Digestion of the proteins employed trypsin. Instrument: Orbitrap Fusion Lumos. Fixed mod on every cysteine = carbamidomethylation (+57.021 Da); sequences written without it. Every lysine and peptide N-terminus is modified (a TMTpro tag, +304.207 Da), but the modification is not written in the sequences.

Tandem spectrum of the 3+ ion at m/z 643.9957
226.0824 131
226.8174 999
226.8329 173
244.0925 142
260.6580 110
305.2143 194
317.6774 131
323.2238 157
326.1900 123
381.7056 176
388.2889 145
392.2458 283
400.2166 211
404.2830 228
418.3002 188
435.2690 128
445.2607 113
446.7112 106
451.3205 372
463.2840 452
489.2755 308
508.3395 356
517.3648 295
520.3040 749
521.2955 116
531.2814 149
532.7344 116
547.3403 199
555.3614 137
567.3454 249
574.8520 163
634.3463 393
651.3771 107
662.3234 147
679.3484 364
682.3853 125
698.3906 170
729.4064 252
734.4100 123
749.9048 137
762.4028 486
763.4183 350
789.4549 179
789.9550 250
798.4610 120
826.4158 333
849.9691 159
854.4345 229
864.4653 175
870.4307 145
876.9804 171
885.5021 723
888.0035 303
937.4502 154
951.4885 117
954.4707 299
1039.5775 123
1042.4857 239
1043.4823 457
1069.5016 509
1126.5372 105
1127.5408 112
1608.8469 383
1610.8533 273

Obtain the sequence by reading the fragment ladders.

Charge 3+ and m/z 643.9957 put the neutral mass of the precursor at 1928.965 Da.

Stepping through the y ions from the C-terminus, beginning from water plus a proton (19.018):
y(n) 489.2755: +470.2577 = an unread stretch
y(n) 679.3484: +190.0729 = W(+3.99)
y(n) 826.4158: +147.0674 = F
y(n) 954.4707: +128.0549 = Q
y(n) 1069.5016: +115.0309 = D
End of the y ladder to MH+: 860.47 = an unread stretch

From a start of one proton (1.007), the b ions read from the N-terminal end:
b1 392.2458: +391.2385 = S with the terminal +304.21
b2 463.2840: +71.0382 = A
b3 520.3040: +57.0200 = G
b4 634.3463: +114.0423 = N
b5 762.4028: +128.0565 = Q

The complement of y 1069.5016 lies 99.08 from b 762.4028: V

That gives SAGNQVDQFW(+3.99)<470.2577>; these steps do not settle the rest.

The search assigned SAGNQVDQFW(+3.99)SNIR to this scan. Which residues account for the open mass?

470.2577 = SNIR (calculated 470.260)
Calculated mass 1928.967 Da; observed 1928.965 Da.

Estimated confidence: very likely, 90%
Ions assigned:
305.2143  whole tag
392.2458  b1+
463.2840  b2+
489.2755  y4+
520.3040  b3+
634.3463  b4+
662.3234  y5-NH3+
679.3484  y5+
734.4100  a5+
762.4028  b5+
826.4158  y6+
937.4502  y7-NH3+
954.4707  y7+
1069.5016  y8+